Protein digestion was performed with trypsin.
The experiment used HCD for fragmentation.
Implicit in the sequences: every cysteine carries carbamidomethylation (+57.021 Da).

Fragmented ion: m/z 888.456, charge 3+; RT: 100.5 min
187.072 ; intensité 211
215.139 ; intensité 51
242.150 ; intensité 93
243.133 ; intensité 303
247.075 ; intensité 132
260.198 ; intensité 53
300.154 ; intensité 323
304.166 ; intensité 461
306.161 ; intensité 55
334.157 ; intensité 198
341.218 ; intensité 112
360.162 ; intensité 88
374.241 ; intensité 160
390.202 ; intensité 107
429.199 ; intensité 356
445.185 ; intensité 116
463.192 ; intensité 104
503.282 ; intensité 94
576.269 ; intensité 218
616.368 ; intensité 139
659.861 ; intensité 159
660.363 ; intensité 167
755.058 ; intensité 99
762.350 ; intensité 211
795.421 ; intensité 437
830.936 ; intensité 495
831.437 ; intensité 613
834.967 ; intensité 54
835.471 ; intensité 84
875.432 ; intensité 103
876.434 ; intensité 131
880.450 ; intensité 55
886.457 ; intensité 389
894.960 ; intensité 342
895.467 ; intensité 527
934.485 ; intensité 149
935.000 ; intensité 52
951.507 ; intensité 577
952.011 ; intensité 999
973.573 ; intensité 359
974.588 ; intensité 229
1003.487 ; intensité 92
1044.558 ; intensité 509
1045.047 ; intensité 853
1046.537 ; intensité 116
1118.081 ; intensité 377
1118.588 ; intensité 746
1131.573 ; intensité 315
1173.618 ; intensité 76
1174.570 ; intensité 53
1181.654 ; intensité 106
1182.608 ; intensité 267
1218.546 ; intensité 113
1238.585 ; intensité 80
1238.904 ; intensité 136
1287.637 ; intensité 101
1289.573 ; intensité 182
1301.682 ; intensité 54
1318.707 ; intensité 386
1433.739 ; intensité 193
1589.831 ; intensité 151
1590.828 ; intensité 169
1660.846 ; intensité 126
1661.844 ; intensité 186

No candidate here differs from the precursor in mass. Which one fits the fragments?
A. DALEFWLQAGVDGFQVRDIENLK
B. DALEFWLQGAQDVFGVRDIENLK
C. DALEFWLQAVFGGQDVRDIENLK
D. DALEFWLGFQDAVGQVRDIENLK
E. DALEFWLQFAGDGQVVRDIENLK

The answer is DALEFWLQAGVDGFQVRDIENLK, option A.

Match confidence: 99%
Peak identities: 187.072 is b2 | 215.139 is int(LE-CO) | 242.150 is int(LQ) | 243.133 is int(LE) | 260.198 is y2 | 300.154 is b3 | 306.161 is int(FW-CO) | 334.157 is int(FW) | 374.241 is y3 | 390.202 is int(LEF) | 429.199 is b4 | 503.282 is y4 | 576.269 is b5 | 616.368 is y5 | 659.861 is y11^2+ | 660.363 is y11^2+ iso1 | 762.350 is b6 | 795.421 is y14^2+ | 830.936 is y15^2+ | 831.437 is y15^2+ iso1 | 875.432 is b7 | 886.457 is y16-NH3^2+ | 894.960 is y16^2+ | 895.467 is y16^2+ iso1 | 951.507 is y17^2+ | 952.011 is y17^2+ iso1 | 1003.487 is b8 | 1044.558 is y18^2+ | 1118.081 is y19^2+ | 1118.588 is y19^2+ iso1 | 1182.608 is y20^2+ | 1301.682 is y11-NH3 | 1318.707 is y11 | 1433.739 is y12 | 1589.831 is y14 | 1590.828 is y14 iso1 | 1660.846 is y15 | 1661.844 is y15 iso1